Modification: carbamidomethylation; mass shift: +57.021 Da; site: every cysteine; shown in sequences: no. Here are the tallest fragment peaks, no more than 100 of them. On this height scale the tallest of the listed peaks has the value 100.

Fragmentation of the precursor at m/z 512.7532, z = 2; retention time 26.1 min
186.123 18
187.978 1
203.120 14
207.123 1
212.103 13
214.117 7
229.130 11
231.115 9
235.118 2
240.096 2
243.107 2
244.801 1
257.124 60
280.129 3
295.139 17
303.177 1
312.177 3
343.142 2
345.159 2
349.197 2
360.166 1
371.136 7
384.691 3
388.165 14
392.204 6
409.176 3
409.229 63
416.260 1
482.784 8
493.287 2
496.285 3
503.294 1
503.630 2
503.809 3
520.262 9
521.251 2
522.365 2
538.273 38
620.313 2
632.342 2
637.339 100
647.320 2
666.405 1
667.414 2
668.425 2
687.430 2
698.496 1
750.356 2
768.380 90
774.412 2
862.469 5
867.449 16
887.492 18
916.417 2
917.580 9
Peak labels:
ion	m/z
y2 +HR	312.177
y3 +P	409.229
y4 +E	538.273
y5 +V	637.339
y6 +M	768.380
y6++	384.691
y7 +V	867.449
b2 +(+43.01)-NV	257.124
b3 +M	388.165
y3-NH3	392.204
y4-H2O	520.262
y4-NH3	521.251
y5-NH3	620.313
b2-NH3	240.096
b3-NH3	371.136
a2	229.130
a3	360.166
internal-VM-CO	203.120
internal-PH-CO	207.123
internal-VM	231.115
internal-PH	235.118
Matches:
#1 (+43.01)-NVMVEPHR - 99%
Mods: carbamylation on the N-terminus
Chemical formula: C42H69N15O13S
Share of listed intensity explained: 76%
Bonds covered: 6 of 7
From protein: rRNA 2'-O-methyltransferase fibrillarin (FBL, P22087)
Residues whose order the peaks leave open: H7-R8

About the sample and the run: The sample material stems from Homo sapiens. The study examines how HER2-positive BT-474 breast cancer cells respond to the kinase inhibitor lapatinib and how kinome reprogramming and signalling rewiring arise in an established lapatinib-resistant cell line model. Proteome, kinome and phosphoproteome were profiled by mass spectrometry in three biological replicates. Experimental condition: strain: BT-474; material: cultured breast cancer cells; extract: full proteome, hydrophilic strong anion exchange fractionation; fraction: 5. Digestion enzyme: trypsin. Fragmentation | HCD.